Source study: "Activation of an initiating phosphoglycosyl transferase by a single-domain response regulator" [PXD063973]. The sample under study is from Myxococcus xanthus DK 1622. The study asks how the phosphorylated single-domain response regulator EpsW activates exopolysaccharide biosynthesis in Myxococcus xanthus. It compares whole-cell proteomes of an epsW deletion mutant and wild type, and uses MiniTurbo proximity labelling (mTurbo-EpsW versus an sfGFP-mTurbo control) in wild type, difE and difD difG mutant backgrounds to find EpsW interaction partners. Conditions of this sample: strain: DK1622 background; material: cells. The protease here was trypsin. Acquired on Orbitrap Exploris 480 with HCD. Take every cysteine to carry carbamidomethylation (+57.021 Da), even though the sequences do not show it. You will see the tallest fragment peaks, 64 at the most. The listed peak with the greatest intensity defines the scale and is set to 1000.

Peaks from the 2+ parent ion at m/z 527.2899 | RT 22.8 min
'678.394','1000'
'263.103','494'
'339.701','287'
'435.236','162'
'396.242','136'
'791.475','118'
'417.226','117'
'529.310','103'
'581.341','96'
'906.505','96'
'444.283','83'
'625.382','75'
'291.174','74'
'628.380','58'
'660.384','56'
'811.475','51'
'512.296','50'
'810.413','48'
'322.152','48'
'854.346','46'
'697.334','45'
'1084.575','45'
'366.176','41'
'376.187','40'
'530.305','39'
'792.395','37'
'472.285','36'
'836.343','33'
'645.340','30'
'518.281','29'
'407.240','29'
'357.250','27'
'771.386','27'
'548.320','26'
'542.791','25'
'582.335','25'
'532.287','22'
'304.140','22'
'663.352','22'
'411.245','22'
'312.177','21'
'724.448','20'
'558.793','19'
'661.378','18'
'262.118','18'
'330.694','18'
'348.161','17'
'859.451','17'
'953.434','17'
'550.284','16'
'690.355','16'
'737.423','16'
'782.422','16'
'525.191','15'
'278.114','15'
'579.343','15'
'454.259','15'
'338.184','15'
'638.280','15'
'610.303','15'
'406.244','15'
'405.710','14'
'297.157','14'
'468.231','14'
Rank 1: FDIPHSLPK [99%]
Elemental formula: C50H76N12O13
Intensity explained: 70%
Species: Myxococcus xanthus
Neutral mass: 1052.565 Da
Identified fragments: b2 263.103 | y5^2 291.174 | PHS-H2O internal 304.140 | PHS internal 322.152 | y6-H2O^2 330.694 | HSL internal 338.184 | y6^2 339.701 | y3 357.250 | b3 376.187 | y7^2 396.242 | b7^2 405.710 | IPHS internal 435.236 | y4 444.283 | parent-H2O^2 518.281 | PHSLP internal 532.287 | y5 581.341 | b5 610.303 | y6-H2O 660.384 | y6 678.394 | b6 697.334 | a7 782.422 | y7 791.475 | b7 810.413 | y8 906.505